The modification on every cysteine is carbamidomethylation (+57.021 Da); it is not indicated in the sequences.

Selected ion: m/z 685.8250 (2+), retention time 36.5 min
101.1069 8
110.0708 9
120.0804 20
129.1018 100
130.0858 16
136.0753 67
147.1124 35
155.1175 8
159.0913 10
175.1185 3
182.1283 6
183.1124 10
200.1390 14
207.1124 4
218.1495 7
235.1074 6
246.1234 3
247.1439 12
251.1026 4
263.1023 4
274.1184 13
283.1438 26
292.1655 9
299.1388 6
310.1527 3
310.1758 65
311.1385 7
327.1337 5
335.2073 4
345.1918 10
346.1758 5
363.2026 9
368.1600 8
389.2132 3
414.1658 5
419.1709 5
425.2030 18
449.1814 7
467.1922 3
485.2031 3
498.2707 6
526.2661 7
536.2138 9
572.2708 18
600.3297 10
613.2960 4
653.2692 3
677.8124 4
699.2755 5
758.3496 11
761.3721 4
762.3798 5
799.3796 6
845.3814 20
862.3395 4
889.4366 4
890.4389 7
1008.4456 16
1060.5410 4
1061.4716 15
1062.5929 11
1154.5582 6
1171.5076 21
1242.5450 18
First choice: KAYYSWFDYK, secure, 99%
PTMs: none; Molecular formula: C69H87N13O17; Error: +0.8 ppm; Bonds covered: 9 of 9; Precursor neutral mass: 1369.635 Da; Stretches of unproven order: none
Fragment assignments: a1 at 101.1069; imm. F at 120.0804; y1-H2O at 129.1018; y1-NH3 at 130.0858; imm. Y at 136.0753; y1 at 147.1124; imm. W at 159.0913; b2-H2O at 182.1283; b2-NH3 at 183.1124; b2 at 200.1390; internal-AY-CO at 207.1124; internal-AY at 235.1074; internal-SW-CO at 246.1234; internal-YS at 251.1026; internal-FD at 263.1023; internal-SW at 274.1184; y2-H2O at 292.1655; internal-YY-CO at 299.1388; y2 at 310.1758; internal-YY at 327.1337; a3 at 335.2073; b3-H2O at 345.1918; b3-NH3 at 346.1758; b3 at 363.2026; internal-YYS at 414.1658; y3 at 425.2030; internal-WFD at 449.1814; internal-AYYS at 485.2031; a4 at 498.2707; b4 at 526.2661; internal-SWFD at 536.2138; y4 at 572.2708; b5 at 613.2960; y5 at 758.3496; b6 at 799.3796; y6 at 845.3814; y7 at 1008.4456; b8 at 1061.4716; y8 at 1171.5076; y9 at 1242.5450

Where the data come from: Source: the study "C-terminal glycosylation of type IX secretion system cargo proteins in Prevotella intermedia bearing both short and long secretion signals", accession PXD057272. The sample derives from Prevotella intermedia ATCC 25611 = DSM 20706. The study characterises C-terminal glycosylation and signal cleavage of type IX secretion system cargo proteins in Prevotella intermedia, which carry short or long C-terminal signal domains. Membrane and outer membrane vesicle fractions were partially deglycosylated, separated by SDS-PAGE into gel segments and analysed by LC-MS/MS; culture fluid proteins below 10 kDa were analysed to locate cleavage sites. Conditions of this sample: strain: ATCC 25611; medium: brain-heart infusion and tryptic soy broth with hemin, vitamin K and cysteine; time: 24 h growth. Protease used: trypsin. Acquisition was done on Orbitrap Fusion Lumos.